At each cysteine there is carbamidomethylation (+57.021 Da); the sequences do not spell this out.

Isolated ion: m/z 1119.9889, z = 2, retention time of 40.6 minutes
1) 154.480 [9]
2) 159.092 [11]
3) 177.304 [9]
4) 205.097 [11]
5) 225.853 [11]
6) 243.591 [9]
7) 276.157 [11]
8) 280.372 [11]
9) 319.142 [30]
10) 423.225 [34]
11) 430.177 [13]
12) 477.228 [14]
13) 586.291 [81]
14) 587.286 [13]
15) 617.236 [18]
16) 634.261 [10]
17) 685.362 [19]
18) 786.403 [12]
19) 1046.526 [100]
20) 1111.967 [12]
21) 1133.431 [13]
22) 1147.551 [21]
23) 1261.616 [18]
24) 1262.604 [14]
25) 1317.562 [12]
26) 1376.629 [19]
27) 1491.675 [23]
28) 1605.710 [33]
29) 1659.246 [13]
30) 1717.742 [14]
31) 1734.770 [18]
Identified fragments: 1046.526 -> y8, 586.291 -> y4, 423.225 -> y3, 1605.710 -> y13, 319.142 -> b3, 1491.675 -> y12, 1147.551 -> y9, 1376.629 -> y11, 685.362 -> y5, 617.236 -> b5-NH3, 1261.616 -> y10, 1734.770 -> y14, 1717.742 -> y14-NH3, 430.177 -> internal NWE, 786.403 -> y6, 205.097 -> b2, 276.157 -> y2, 159.092 -> immonium W, 634.261 -> b5
Suggested sequence: FGNWENDDNTPYTVYFEK
Probability correct: 99%
Other candidates: n/a
Theoretical neutral mass: 2237.9542 Da; Residues whose order the peaks leave open: F1-G2, P11-Y12, E17-K18

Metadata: Sample from Nicotiana benthamiana. The sample: material: leaf; treatment: biotin labelling; extract: streptavidin enrichment of biotinylated proteins. The peptides come from proteins digested with trypsin. MS instrument: Q Exactive | fragmentation: HCD.